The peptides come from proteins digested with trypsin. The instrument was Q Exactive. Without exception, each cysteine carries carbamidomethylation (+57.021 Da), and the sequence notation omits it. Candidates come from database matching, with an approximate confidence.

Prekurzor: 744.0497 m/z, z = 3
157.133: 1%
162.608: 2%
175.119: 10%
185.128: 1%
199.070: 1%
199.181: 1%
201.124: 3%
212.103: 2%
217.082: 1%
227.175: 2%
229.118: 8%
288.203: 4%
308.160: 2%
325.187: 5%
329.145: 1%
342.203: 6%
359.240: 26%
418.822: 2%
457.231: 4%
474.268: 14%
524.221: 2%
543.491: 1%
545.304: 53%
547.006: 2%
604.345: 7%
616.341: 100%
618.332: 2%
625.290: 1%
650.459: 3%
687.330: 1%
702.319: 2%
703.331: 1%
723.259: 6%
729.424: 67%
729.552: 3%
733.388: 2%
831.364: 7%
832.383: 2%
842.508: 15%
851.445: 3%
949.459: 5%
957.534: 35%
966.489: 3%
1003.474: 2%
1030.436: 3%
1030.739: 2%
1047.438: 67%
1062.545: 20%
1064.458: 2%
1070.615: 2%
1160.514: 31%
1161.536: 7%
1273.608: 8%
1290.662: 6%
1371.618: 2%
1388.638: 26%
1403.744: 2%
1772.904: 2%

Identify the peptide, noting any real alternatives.
NPLPS(ph)IETDLLDLLAADAIR (very high, 98%)

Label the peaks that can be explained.
157.133 internal-LA-28
175.119 y1
185.128 internal-LA
199.070 internal-TD-18
199.181 internal-LL-28
201.124 internal-DL-28
212.103 b2
217.082 internal-TD
227.175 internal-LL
229.118 internal-DL
288.203 y2
308.160 b3-17
325.187 b3
329.145 internal-AADA
342.203 internal-DLL
359.240 y3
457.231 internal-DLLD
474.268 y4
545.304 y5
604.345 b6-98
616.341 y6
702.319 b6
723.259 internal-PS(ph)IETD
729.424 y7
733.388 b7-98
831.364 b7
842.508 y8
949.459 b9-98
957.534 y9
1047.438 b9
1062.545 b10-98
1070.615 y10
1160.514 b10
1273.608 b11
1290.662 b12-98
1371.618 b12-17
1388.638 b12
1403.744 b13-98

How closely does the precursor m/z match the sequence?
Against the calculated m/z of 744.0504, the error is -0.9 ppm.

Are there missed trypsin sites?
No missed sites.